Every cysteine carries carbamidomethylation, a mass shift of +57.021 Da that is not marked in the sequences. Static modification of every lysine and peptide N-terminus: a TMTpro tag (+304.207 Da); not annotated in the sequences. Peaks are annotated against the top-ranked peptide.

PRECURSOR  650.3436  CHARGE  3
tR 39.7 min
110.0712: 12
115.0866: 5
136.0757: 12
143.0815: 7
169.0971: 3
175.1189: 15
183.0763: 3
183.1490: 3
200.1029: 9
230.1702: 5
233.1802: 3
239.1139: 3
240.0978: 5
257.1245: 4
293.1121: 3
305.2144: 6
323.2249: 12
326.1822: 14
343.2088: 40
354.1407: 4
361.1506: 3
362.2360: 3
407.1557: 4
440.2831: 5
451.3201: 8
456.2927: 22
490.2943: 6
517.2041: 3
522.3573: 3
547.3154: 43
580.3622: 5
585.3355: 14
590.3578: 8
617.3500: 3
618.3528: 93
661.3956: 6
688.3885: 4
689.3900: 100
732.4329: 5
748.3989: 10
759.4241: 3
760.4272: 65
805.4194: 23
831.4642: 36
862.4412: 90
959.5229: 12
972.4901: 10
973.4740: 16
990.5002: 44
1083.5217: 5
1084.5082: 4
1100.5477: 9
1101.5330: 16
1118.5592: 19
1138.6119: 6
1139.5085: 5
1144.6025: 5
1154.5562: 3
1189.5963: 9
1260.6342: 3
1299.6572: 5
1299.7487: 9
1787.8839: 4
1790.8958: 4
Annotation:
115.0866	internal-AA-CO
136.0757	immonium Y
143.0815	internal-AA
169.0971	internal-PA
175.1189	y1
200.1029	internal-AQ
257.1245	internal-QQ
293.1121	internal-YE
305.2144	tag ion
326.1822	y3-NH3
343.2088	y3
362.2360	b1
407.1557	internal-GGYE
456.2927	y4
490.2943	b2
547.3154	b3
585.3355	y5
590.3578	a4
618.3528	b4
661.3956	a5
689.3900	b5
732.4329	a6
748.3989	y6
760.4272	b6
805.4194	y7
831.4642	b7
862.4412	y8
959.5229	b8
972.4901	y9-H2O
973.4740	y9-NH3
990.5002	y9
1100.5477	y10-H2O
1101.5330	y10-NH3
1118.5592	y10
1144.6025	b10
1189.5963	y11
1260.6342	y12
Suggested sequence: GQGAAAAQQGGYEIPAR (very strong)
Mods: only the fixed ones | Elemental formula: C77[13C]7H134N24[15N]2O27 | Monoisotopic mass: 1948.0087 Da | Precursor mass error: +0.1 ppm | Intensity explained: 86%

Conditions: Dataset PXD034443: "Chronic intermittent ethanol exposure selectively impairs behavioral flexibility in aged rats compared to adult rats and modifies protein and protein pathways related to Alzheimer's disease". The analysed material came from Rattus norvegicus. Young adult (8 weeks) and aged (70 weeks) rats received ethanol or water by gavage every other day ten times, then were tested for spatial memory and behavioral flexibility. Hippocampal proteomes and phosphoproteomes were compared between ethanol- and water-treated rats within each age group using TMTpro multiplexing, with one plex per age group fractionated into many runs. The proteins were cleaved with trypsin. The experiment used Q Exactive HF as its mass spectrometer.